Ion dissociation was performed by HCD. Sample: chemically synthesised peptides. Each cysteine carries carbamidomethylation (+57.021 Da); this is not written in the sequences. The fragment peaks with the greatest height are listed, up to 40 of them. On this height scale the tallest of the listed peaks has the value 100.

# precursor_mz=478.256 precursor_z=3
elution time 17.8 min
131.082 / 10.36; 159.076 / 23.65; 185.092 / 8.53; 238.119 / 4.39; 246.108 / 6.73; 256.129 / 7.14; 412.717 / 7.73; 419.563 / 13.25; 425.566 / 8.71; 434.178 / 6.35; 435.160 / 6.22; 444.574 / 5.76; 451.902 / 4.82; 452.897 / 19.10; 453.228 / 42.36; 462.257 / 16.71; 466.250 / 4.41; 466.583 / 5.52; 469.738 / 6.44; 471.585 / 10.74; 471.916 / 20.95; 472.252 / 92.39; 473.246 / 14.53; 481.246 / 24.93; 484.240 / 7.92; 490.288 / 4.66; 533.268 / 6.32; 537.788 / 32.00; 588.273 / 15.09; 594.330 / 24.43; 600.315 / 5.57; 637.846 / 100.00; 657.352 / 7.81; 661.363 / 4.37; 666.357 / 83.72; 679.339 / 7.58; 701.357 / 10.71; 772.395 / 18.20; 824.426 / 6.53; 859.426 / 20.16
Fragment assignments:
a2 131.082
b2 159.076
b3 246.108
y6^2 412.717
y10^3 425.566
y11^3 444.574
precursor-H2O^3 472.252
y7^2 481.246
y4 533.268
y8^2 537.788
y9^2 594.330
y10^2 637.846
y11-H2O^2 657.352
y5 661.363
y11^2 666.357
b7 772.395
y6 824.426
Top candidate: TGSIIHYKEQTR
Assignment confidence: almost certain, 99%
Molecular formula: C62H101N19O20
Theoretical neutral mass: 1431.7470 Da
Explained intensity: 64%
Bond coverage: 8 of 11
Neutral mass: 1431.746 Da